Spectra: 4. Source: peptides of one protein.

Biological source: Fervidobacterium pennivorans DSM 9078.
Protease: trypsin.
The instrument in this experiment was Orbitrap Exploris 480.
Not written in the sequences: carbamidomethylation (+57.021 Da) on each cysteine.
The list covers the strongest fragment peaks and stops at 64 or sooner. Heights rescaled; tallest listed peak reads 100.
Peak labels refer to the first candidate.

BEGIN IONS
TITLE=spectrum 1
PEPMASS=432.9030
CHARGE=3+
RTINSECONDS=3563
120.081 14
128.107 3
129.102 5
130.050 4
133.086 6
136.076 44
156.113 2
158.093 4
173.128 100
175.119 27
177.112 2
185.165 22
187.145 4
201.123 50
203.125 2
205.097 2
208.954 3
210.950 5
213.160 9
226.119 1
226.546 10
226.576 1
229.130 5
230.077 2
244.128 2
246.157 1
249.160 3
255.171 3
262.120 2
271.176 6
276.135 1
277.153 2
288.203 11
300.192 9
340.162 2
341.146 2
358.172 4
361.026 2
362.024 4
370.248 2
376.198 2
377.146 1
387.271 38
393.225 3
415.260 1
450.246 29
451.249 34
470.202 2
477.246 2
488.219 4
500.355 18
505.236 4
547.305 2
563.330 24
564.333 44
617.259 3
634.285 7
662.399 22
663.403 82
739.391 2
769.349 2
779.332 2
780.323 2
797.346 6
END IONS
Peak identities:
175.119 y1 +R
288.203 y2 +L
387.271 y3 +V
500.355 y4 +I
244.128 b2 +KD
358.172 b3 +N
505.236 b4 +F
634.285 b5 +E
797.346 b6 +Y
158.093 y1-NH3
271.176 y2-NH3
370.248 y3-NH3
226.119 b2-H2O
340.162 b3-H2O
341.146 b3-NH3
488.219 b4-NH3
617.259 b5-NH3
779.332 b6-H2O
780.323 b6-NH3
477.246 a4
769.349 a6
377.146 int. DNF
120.081 Imm-F
136.076 Imm-Y
ID: KDNFEYIVLR [confident]
Another precursor seems to contribute: SIVIGFAR, charge 2, m/z 431.76; its peaks: b2 201.123, y2 246.157, b3 300.192, y3 393.225, y4 450.246, y5 563.330, y6 662.399

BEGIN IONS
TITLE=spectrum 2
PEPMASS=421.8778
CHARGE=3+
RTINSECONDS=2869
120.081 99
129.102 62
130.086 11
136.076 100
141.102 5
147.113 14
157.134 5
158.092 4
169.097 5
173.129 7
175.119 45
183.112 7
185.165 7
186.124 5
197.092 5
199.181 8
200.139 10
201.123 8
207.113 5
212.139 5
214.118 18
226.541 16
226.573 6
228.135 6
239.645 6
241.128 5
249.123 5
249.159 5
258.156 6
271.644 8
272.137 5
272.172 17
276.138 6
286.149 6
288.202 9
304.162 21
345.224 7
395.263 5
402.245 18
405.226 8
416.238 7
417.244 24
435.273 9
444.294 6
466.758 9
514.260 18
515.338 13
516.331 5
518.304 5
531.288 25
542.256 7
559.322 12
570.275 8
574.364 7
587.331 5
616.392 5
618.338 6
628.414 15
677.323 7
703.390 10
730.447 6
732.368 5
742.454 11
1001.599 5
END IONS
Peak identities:
175.119 y1 +R
304.162 y2 +E
417.244 y3 +L
531.288 y4 +N
276.138 b2 +M[Oxidation]K
570.275 b4 +FF
158.092 y1-NH3
286.149 y2-H2O
514.260 y4-NH3
677.323 y5-NH3
212.139 b2-CH4SO
200.139 int. NL-CO
228.135 int. NL
120.081 Imm-F
136.076 Imm-Y
ID: M[Oxidation]KFFYNLER [confident]

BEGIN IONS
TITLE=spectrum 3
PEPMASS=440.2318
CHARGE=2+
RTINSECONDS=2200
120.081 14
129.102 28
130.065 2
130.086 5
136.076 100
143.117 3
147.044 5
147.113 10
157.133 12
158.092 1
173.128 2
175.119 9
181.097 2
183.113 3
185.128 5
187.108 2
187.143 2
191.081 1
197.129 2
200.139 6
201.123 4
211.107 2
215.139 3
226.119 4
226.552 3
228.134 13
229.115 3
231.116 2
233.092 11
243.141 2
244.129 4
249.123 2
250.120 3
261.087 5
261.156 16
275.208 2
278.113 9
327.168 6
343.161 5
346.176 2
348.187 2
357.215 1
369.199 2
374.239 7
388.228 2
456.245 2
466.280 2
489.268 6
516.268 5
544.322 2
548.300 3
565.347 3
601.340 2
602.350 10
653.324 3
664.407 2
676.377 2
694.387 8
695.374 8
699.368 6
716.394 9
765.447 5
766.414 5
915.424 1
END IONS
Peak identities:
147.113 y1 +K
261.156 y2 +N
374.239 y3 +I
489.268 y4 +D
602.350 y5 +L
716.394 y6 +N
278.113 b2 +YN
129.102 y1-H2O
130.086 y1-NH3
244.129 y2-NH3
357.215 y3-NH3
699.368 y6-NH3
261.087 b2-NH3
250.120 a2
200.139 int. NL-CO
228.134 int. NL
343.161 int. NLD
456.245 int. NLDI
136.076 Imm-Y
ID: YNLDINK [confident]

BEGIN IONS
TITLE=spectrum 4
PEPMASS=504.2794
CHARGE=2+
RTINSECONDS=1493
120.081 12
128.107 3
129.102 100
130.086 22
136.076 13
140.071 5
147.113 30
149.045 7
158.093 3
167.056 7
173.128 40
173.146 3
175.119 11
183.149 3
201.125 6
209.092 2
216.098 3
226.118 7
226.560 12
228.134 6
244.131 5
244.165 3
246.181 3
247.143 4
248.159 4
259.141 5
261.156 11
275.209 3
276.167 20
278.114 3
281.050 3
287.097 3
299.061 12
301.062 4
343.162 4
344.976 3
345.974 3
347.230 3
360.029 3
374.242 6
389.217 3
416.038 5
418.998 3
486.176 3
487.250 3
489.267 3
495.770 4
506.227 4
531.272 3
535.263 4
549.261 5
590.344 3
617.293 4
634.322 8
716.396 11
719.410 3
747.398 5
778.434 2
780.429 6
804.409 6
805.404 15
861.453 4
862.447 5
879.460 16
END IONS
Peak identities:
147.113 y1 +K
261.156 y2 +N
374.242 y3 +I
489.267 y4 +D
716.396 y6 +NL
879.460 y7 +Y
634.322 b5
747.398 b6 +I
861.453 b7 +N
129.102 y1-H2O
130.086 y1-NH3
244.131 y2-NH3
617.293 b5-NH3
719.410 a6
495.770 prec-NH3^2
343.162 int. NLD
506.227 int. YNLD
136.076 Imm-Y
ID: KYNLDINK [confident]

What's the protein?
Uncharacterized protein (Ferpe_1141, H9UCJ9).

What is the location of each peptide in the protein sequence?
MKFFYNLER (1-9), KDNFEYIVLR (10-19), KYNLDINK (95-102), YNLDINK (96-102).

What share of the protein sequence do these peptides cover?
27 of 177 residues covered (15%).